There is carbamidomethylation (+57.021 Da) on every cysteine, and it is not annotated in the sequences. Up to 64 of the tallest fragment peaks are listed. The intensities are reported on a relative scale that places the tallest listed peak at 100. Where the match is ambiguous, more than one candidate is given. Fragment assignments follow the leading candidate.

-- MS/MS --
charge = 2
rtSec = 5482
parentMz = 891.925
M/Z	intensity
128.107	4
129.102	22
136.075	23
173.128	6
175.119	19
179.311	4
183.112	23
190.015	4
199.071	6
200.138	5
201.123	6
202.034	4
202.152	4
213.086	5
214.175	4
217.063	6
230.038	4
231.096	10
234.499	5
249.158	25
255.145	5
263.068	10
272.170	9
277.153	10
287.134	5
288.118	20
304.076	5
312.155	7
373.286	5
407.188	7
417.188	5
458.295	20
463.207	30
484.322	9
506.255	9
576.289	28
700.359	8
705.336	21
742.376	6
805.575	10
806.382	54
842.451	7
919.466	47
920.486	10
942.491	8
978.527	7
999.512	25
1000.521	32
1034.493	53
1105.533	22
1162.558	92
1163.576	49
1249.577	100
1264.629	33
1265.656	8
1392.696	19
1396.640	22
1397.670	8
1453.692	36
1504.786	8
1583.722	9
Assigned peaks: 175.119 -> y1 +R; 463.207 -> y3 +CQ; 576.289 -> y4 +I; 705.336 -> y5 +E; 806.382 -> y6 +T; 919.466 -> y7 +L; 1034.493 -> y8 +D; 1105.533 -> y9 +A; 1162.558 -> y10 +G; 1249.577 -> y11 +S; 1396.640 -> y12 +F; 1453.692 -> y13 +G; 201.123 -> b2 +VT; 183.112 -> b2-H2O; 312.155 -> b3-H2O; 173.128 -> a2; 213.086 -> TE-H2O internal; 231.096 -> TE internal; 288.118 -> TEG internal
Match: VTEGFSGADLTEICQR
Confidence: 90%
Alternative assignments: n/a
Molecular formula: C74H119N21O28S | Explained intensity: 56% | Cleavages seen: 13 of 15 | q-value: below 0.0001 | Protein match: VCP (MEDL_2453, A0A8S3PVZ6) | Species: Mytilus edulis

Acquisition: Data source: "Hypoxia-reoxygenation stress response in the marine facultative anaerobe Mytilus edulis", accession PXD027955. The sample comes from Mytilus edulis. Cleavage enzyme: trypsin. Tandem mass spectra were obtained on Q Exactive.